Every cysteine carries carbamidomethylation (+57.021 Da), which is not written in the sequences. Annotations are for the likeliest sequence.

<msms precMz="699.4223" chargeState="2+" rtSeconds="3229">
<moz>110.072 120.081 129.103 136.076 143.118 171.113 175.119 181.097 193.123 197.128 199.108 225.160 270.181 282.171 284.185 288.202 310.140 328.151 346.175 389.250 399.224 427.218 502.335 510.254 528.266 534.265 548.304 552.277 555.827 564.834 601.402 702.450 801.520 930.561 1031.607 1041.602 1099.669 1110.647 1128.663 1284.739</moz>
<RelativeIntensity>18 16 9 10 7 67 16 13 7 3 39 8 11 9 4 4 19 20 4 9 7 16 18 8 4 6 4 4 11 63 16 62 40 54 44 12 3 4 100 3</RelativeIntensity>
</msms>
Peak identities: {"a2": 143.118, "b2": 171.113, "y1": 175.119, "internal PT-H2O": 181.097, "internal VP": 197.128, "internal PT": 199.108, "b3": 270.181, "y2": 288.202, "internal PTE-H2O": 310.140, "internal PTE": 328.151, "y3": 389.250, "internal VPTE": 427.218, "y4": 502.335, "internal PTEVT": 528.266, "y10-H2O++": 555.827, "y10++": 564.834, "y5": 601.402, "y6": 702.450, "y7": 801.520, "y8": 930.561, "y9": 1031.607, "b11": 1110.647, "y10": 1128.663, "y12": 1284.739}
Putative IDs:
#1 IGVPTEVTVLTLR	99%
PTMs: none
Formula: C63H112N16O19
Calculated monoisotopic mass: 1396.8290 Da
Mass error: +0.8 ppm
Matched intensity: 83%
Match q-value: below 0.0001
Taxon: Myxococcus xanthus
Residues the ladder does not order: none

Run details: Organism of origin: Myxococcus xanthus DK 1622. Experimental condition: strain: DK1622 derivative. Peptides were produced with trypsin as the protease. MS/MS acquired on Q Exactive.